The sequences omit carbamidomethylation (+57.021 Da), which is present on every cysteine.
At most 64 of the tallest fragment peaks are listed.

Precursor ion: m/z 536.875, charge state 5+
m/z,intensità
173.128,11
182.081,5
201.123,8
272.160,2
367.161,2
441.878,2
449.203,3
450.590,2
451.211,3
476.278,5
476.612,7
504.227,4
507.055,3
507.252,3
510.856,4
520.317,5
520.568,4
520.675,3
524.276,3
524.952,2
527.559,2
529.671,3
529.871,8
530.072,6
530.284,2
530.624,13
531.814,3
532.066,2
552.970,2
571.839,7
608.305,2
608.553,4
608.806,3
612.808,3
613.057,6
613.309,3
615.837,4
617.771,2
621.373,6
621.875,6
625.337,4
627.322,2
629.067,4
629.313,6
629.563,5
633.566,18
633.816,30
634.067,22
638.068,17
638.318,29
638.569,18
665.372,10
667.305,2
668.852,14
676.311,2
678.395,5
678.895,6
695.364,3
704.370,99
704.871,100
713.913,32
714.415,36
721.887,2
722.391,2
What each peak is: 451.211 [b13(3+)]; 504.227 [b9(2+)]; 615.837 [y11(2+)]; 617.771 [b12-H2O(2+)]; 665.372 [y12(2+)]; 667.305 [b13-H2O(2+)]; 676.311 [b13(2+)]
Plausible peptides: {"RM[Oxidation]SGGDHLHSGTVVGKLEGEREVTL": "60%"}
Observed mass: 2679.339 Da

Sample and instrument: The analysed material came from Chlamydomonas reinhardtii. Sample conditions: run type: fraction series; strain: UTEX 90; material: whole-cell native extract; treatment: DSSO crosslinking (0.5 mM, 1 hour); extract: size exclusion chromatography fraction of native extract; fraction: SEC fraction 6. Digest: chymotrypsin. Spectra were acquired by CID fragmentation; the instrument was Orbitrap Fusion Lumos.